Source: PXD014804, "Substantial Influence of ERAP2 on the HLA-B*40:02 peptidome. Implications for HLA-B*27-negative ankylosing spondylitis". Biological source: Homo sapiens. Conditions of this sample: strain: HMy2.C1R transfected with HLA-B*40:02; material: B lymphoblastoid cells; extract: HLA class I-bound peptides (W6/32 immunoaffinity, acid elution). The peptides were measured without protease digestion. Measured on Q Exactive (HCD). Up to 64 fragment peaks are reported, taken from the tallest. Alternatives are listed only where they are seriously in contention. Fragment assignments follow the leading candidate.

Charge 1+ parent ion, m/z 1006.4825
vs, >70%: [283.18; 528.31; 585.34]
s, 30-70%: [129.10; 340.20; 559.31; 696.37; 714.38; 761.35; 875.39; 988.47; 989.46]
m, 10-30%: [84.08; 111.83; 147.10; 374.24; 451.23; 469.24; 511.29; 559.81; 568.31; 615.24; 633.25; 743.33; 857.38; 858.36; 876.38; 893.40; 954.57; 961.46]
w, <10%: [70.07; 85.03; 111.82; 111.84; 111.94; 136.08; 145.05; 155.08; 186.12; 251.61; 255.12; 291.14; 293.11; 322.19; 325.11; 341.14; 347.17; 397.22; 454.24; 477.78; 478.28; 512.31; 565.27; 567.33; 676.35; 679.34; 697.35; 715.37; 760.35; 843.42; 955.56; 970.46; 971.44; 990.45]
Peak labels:
- 585.34: y6
- 283.18: internal PGK
- 528.31: y5
- 761.35: b7
- 714.38: y7
- 340.20: internal GPGK
- 875.39: b8
- 989.46: p-NH3
- 988.47: p-H2O
- 696.37: y7-H2O
- 857.38: b8-H2O
- 374.24: y3
- 743.33: b7-H2O
- 858.36: b8-NH3
- 633.25: b6
- 568.31: y6-NH3
- 511.29: y5-NH3
- 84.08: imm. K-NH3
- 615.24: b6-H2O
- 697.35: y7-NH3
- 186.12: internal GK
- 843.42: y8
- 70.07: imm. P
- 293.11: b2
- 397.22: internal PGKN
- 136.08: imm. Y
- 155.08: internal GP
Best candidate: YEEGPGKNL
Conf.: very strong, 99%
Chemical formula: C44H67N11O16; Precursor mass error: -1.5 ppm; Share of listed intensity explained: 67%; Backbone bonds with an ion: 7 of 8; Organism: Homo sapiens; Neutral mass: 1005.475 Da; Order not fixed by the main ion series: P5-G6